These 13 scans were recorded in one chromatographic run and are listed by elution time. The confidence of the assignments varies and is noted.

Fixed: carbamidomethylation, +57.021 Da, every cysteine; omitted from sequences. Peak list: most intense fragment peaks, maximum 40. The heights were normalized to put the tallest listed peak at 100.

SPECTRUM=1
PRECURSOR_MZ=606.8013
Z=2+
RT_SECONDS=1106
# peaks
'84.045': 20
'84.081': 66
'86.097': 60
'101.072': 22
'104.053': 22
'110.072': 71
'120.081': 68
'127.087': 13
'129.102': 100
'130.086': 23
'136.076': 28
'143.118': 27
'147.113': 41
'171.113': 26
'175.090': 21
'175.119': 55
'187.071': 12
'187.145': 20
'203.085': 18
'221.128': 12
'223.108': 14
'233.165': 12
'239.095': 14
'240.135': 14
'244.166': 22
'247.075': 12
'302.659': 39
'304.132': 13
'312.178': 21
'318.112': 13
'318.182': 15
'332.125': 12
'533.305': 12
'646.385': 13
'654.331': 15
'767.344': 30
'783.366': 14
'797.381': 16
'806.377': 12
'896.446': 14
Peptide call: DANEHISGLTR
Chance of being right: 0.75
Alternatives: another sequence or form (0.25)
Fragment matches:
mz,ion
175.119,y1 +R
533.305,y5
646.385,y6 +I
187.071,b2 +DA
84.045,imm. E-H2O
86.097,imm. L/I
110.072,imm. H

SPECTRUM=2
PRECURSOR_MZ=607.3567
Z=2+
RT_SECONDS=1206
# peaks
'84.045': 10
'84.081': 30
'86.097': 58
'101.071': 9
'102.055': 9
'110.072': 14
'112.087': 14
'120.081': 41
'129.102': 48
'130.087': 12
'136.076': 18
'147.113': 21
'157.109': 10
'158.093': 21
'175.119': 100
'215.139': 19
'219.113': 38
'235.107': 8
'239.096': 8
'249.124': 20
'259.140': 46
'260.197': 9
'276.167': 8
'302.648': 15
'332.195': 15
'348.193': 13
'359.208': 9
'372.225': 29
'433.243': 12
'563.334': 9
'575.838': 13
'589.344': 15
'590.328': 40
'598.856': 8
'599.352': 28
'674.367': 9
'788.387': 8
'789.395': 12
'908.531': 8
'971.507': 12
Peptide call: unidentified

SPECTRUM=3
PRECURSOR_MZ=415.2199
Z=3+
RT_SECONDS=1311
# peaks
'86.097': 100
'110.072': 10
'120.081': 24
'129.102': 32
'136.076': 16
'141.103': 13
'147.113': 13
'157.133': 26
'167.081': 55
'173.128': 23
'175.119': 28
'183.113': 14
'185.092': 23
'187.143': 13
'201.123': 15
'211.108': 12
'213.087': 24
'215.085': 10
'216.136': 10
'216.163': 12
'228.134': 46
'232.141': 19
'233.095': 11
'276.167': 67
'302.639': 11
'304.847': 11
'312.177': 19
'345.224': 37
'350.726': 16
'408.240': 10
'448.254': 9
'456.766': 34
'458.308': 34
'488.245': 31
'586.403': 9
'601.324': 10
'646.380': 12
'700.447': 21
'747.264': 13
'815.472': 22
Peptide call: not identified

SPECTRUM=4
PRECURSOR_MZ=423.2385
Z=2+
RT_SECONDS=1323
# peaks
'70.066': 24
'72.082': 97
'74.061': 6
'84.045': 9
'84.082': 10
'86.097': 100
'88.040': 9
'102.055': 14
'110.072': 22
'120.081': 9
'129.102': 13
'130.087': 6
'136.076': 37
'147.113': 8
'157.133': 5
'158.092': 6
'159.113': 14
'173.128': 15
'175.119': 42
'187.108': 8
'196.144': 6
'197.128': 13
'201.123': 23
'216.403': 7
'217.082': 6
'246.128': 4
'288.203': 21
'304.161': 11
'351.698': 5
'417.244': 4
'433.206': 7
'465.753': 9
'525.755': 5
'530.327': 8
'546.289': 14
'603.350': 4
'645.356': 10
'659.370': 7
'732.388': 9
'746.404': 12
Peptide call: LSVLEER
Chance of being right: 0.65
Alternatives: VSELELR (0.15); ISVEELR (0.10)
Another sequence also explains some of the peaks.
Fragment matches (top candidate):
mz,ion
175.119,y1 +R
304.161,y2 +E
433.206,y3 +E
546.289,y4 +L
645.356,y5 +V
732.388,y6 +S
201.123,b2 +LS
158.092,y1-NH3
173.128,a2
159.113,int(SV-CO)
187.108,int(SV)
72.082,imm. V
84.045,imm. E-H2O
86.097,imm. L/I
102.055,imm. E

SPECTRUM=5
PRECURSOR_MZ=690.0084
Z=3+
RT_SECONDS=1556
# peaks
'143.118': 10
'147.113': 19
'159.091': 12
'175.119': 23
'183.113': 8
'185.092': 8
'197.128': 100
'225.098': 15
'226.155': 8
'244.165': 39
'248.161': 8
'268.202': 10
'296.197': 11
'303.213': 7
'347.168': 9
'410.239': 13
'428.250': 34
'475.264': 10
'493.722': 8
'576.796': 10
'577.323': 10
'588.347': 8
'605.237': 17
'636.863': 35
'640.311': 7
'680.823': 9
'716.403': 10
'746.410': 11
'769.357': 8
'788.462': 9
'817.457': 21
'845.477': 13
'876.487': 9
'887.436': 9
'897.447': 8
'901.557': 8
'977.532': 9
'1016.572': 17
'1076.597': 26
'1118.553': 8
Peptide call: not identified

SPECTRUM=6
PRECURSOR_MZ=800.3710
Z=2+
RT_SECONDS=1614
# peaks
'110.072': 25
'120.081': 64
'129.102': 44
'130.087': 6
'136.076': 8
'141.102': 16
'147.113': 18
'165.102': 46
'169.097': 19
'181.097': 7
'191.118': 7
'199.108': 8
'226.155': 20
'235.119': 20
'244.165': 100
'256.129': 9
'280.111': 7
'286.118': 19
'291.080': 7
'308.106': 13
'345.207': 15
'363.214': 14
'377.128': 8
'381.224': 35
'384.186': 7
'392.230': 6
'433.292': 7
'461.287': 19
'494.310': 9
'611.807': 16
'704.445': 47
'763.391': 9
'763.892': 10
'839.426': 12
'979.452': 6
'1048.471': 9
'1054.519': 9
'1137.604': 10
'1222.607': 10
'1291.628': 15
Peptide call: no reliable match

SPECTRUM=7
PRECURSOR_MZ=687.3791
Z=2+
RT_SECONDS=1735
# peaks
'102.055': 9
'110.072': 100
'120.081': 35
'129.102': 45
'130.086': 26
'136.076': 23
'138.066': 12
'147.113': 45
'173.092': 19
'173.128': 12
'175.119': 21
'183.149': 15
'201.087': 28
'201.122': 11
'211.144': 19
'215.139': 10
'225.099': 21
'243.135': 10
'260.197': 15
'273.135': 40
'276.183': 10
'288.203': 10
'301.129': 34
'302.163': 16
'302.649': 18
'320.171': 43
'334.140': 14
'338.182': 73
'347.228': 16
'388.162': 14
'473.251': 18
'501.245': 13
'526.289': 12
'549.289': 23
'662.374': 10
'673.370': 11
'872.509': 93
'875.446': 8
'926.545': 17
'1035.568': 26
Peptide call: LSHYPLISDSLK as its M+1 isotope
Chance of being right: 0.90
Formula: C63H101N15O19
Monoisotopic mass: 1371.7398 Da
Cleavages seen: 8 of 11
Order not fixed by the main ion series: L1-S2, P5-L6, S8-D9
Fragment matches:
mz,ion
147.113,y1 +K
260.197,y2 +L
347.228,y3 +S
549.289,y5 +SD
662.374,y6 +I
872.509,y8 +PL
1035.568,y9 +Y
201.122,b2 +LS
338.182,b3 +H
501.245,b4 +Y
129.102,y1-H2O
130.086,y1-NH3
320.171,b3-H2O
173.128,a2
473.251,a4
183.149,int(PL-CO)
211.144,int(PL)
225.099,int(SH)
273.135,int(HY-CO)
301.129,int(HY)
388.162,int(SHY)
526.289,int(PLISD)
110.072,imm. H
136.076,imm. Y

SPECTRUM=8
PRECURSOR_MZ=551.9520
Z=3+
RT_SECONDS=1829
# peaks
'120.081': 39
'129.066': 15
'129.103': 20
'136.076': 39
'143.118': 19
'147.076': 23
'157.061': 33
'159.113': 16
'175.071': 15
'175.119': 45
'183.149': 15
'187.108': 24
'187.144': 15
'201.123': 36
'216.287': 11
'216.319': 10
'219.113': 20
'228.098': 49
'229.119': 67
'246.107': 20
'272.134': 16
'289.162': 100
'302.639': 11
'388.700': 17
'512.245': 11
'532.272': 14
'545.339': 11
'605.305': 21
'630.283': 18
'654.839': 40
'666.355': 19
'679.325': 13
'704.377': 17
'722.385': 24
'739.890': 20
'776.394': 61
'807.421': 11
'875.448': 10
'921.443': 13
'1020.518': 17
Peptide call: SSAVVFYLRPEDNR as its M+1 isotope
Chance of being right: 0.90
Formula: C73H113N21O23
Monoisotopic mass: 1651.8318 Da
Cleavages seen: 7 of 13
Order not fixed by the main ion series: F6-R9, P10-D12
Fragment matches:
mz,ion
175.119,y1 +R
289.162,y2 +N
630.283,y5 +PED
605.305,y9 2+
654.839,y10 2+ +V
704.377,y11 2+ +V
739.890,y12 2+ +A
175.071,b2 +SS
246.107,b3 +A
272.134,y2-NH3
157.061,b2-H2O
228.098,b3-H2O
147.076,a2
120.081,imm. F
136.076,imm. Y

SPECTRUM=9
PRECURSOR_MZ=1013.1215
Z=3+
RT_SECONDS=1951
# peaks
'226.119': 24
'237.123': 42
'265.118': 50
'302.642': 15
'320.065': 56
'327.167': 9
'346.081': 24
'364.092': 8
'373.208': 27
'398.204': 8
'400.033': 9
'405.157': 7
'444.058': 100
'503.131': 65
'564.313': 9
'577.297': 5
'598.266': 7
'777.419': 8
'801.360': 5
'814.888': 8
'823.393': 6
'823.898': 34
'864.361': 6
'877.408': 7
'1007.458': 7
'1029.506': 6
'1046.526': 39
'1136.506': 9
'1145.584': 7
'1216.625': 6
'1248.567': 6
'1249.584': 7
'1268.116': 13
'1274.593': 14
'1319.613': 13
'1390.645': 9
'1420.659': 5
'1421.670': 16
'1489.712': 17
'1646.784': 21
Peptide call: no peptide assigned

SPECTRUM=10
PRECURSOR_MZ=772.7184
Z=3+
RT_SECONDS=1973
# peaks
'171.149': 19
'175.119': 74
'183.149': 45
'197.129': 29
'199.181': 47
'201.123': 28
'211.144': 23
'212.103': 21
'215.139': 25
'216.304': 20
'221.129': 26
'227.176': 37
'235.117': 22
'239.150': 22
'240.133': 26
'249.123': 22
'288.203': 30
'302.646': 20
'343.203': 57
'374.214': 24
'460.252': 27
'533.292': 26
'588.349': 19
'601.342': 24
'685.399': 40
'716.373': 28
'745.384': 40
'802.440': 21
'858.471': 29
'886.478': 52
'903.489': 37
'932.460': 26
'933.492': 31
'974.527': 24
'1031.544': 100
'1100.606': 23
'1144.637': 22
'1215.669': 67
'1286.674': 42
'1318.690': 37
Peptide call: no reliable match

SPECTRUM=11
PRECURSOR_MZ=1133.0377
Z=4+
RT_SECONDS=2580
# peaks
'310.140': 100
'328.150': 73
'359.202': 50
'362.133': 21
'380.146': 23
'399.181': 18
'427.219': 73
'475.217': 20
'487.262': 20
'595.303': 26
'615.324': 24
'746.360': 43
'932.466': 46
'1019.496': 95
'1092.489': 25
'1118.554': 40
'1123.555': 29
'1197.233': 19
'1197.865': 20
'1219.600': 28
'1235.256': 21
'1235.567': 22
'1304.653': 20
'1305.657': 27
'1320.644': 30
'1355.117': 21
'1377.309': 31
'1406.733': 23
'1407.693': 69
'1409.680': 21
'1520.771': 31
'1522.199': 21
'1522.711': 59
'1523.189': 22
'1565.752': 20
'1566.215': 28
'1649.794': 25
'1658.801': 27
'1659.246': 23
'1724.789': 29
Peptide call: no confident match

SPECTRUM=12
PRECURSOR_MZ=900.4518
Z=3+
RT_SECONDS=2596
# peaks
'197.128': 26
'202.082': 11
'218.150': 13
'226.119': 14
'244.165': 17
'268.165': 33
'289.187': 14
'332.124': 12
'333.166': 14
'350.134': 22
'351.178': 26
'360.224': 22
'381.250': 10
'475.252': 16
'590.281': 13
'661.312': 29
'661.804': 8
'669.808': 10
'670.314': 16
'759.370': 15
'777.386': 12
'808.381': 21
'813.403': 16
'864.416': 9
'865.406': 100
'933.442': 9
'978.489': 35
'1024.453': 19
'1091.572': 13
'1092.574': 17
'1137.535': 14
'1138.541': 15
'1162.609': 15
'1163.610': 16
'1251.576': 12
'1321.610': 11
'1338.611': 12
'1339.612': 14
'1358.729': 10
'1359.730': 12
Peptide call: no peptide assigned

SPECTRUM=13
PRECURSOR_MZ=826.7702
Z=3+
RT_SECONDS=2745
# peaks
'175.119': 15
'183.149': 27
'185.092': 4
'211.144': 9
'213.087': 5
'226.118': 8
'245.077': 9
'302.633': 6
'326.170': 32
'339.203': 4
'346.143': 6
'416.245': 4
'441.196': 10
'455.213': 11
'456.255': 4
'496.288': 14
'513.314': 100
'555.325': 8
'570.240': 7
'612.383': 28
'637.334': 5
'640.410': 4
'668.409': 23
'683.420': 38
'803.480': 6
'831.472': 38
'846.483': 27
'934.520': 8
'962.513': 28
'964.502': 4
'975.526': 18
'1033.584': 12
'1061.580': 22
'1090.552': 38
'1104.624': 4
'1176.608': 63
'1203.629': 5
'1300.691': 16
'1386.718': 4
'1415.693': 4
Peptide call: no peptide assigned

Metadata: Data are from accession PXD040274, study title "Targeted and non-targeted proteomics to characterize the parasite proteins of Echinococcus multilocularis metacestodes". Species: Echinococcus multilocularis. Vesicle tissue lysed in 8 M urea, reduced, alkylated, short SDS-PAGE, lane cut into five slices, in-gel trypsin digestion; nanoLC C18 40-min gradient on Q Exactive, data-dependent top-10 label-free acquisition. The sample: material: metacestode vesicle tissue; method: nanoLC C18, Q Exactive, data-dependent label-free. Digestion of the proteins employed trypsin. Frag. method: HCD.